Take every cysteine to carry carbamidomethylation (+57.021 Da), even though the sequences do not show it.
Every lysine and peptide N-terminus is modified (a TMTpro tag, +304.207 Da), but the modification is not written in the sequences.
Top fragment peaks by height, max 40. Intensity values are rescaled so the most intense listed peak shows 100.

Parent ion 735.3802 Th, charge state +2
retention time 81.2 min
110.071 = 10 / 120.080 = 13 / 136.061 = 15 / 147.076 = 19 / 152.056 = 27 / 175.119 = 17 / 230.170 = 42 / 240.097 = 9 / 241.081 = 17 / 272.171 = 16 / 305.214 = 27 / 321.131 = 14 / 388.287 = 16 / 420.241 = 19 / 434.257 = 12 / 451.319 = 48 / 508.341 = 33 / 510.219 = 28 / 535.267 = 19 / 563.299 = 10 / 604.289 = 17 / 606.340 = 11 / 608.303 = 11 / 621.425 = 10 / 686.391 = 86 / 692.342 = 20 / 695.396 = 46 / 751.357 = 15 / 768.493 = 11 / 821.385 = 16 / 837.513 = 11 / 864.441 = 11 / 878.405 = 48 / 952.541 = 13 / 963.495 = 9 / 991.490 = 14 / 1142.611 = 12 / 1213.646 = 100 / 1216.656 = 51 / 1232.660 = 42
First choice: DDS[Phospho]FLGK
Assignment confidence: secure, 99%
Chemical formula: C50[13C]14H103N10[15N]4O22P; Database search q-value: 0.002; Taxon: Mus musculus; Observed mass: 1468.746 Da; Order not shown by the fragments: none
Interpreted peaks: 120.080 [immonium F], 305.214 [whole tag], 420.241 [b1], 451.319 [y1], 508.341 [y2], 535.267 [b2], 604.289 [b3-98], 621.425 [y3], 686.391 [prec-98^2], 751.357 [b4-98], 768.493 [y4], 837.513 [y5-98], 864.441 [b5-98], 952.541 [y6-98]

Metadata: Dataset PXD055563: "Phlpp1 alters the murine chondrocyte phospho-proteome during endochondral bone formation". The sample analysed here came from Mus musculus. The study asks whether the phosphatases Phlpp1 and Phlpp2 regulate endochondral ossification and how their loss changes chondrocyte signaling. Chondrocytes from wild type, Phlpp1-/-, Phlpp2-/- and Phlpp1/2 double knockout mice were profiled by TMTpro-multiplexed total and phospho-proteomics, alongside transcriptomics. Sample details: material: chondrocytes; extract: phosphopeptide enriched (Fe-NTA); fraction: 06. Digestion protease: trypsin. Run on Orbitrap Fusion Lumos.